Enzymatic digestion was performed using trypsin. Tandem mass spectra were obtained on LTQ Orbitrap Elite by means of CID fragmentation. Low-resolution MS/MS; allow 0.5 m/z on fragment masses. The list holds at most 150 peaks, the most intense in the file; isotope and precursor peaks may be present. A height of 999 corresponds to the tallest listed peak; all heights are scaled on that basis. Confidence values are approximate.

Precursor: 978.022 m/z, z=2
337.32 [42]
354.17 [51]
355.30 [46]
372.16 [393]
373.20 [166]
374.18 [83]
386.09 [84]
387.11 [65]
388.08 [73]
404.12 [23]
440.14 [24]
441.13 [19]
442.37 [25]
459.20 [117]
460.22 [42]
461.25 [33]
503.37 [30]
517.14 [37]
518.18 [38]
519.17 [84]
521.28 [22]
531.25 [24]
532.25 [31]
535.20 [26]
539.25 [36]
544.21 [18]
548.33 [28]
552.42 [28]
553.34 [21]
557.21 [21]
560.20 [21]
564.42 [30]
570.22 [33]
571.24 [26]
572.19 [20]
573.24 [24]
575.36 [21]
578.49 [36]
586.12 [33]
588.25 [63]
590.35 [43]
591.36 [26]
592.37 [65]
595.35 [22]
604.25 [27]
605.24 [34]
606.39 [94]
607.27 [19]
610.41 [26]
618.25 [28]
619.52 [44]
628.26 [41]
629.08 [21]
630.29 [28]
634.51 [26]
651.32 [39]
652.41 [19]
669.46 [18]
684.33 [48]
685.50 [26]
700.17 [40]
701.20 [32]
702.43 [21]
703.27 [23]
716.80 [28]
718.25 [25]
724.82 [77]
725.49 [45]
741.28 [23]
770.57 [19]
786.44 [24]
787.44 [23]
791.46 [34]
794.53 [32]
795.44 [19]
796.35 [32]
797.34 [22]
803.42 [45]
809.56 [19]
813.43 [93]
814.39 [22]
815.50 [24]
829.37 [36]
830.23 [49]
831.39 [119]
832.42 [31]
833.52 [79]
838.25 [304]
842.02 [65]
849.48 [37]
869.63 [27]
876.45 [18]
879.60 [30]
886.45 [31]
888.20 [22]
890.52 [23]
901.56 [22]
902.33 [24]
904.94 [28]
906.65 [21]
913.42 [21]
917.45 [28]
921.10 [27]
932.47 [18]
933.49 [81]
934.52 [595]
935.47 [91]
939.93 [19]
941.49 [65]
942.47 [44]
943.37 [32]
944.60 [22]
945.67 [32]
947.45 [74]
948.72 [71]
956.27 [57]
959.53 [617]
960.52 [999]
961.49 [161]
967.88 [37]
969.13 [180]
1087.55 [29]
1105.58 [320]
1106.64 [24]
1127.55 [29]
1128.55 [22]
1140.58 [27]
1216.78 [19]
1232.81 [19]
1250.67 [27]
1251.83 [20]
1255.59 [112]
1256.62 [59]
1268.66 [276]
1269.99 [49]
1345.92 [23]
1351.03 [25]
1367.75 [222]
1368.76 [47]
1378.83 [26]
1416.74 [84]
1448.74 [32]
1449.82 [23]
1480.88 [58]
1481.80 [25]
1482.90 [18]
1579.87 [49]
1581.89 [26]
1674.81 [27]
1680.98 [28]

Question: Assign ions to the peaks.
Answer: {"374.18": "b4", "521.28": "y4-H2O", "539.25": "y4", "570.22": "b6-H2O", "588.25": "b6", "610.41": "y5", "879.60": "y7", "947.45": "b9", "969.13": "parent-H2O++", "1087.55": "y9-H2O", "1105.58": "y9", "1106.64": "y9 isotope", "1250.67": "y10-H2O", "1251.83": "y10-H2O isotope", "1268.66": "y10", "1367.75": "y11", "1368.76": "y11 isotope", "1416.74": "b13", "1480.88": "y12", "1481.80": "y12 isotope", "1579.87": "b14", "1581.89": "y13"}

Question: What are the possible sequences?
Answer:
- NGTTTIVYPERIAYTQK	near certain, 99%

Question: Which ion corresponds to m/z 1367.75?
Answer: That peak, m/z 1367.75, is y11: the last 11 residues (VYPERIAYTQK), charge 1+.